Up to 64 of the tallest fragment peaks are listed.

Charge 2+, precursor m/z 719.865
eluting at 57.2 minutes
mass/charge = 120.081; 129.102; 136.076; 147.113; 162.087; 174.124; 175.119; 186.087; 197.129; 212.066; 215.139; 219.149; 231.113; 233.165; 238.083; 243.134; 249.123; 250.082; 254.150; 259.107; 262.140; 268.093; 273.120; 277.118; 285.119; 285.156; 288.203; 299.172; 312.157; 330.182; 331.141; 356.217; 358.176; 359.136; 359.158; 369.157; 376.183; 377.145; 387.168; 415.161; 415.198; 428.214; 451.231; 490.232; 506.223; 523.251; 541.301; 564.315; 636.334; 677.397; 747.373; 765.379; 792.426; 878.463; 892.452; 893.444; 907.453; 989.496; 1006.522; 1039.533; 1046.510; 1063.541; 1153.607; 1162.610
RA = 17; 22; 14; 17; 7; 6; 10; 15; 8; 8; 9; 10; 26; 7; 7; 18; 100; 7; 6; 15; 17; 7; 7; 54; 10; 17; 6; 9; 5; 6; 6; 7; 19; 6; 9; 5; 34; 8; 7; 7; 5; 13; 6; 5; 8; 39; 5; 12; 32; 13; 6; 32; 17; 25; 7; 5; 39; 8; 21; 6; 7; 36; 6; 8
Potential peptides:
#1 EFVGQIELFNDK	high, 99%
Mods: none
Theoretical neutral mass: 1437.7140 Da
Backbone bonds with an ion: 10 of 11
Protein: Vacuolar protein sorting-associated protein 26A (VPS26A, O75436)
Taxon: Homo sapiens
Neutral mass: 1437.715 Da
Residues the ladder does not order: E1-F2
Assigned peaks: 120.081 F immonium, 129.102 y1-18, 147.113 y1, 186.087 int GQ, 215.139 int IE-28, 243.134 int IE, 249.123 a2, 259.107 b2-18, 262.140 y2, 277.118 b2, 285.156 int VGQ, 299.172 int GQI, 356.217 int IEL, 358.176 b3-18, 359.158 y3-17, 376.183 b3, 377.145 int FND, 415.198 b4-18, 428.214 int GQIE, 490.232 int LFND, 506.223 y4-17, 523.251 y4, 636.334 y5, 747.373 y6-18, 765.379 y6, 878.463 y7, 989.496 y8-17, 1006.522 y8, 1046.510 b9-17, 1063.541 b9, 1162.610 y10

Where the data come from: Sampled organism(s): Homo sapiens. Sample conditions: clinical group: histologically normal; time: adult; material: monocytes; extract: basic reversed-phase peptide fractionation; method: basic reversed-phase fractionation, LTQ Orbitrap Elite; fraction: 12. Dissociation method: HCD.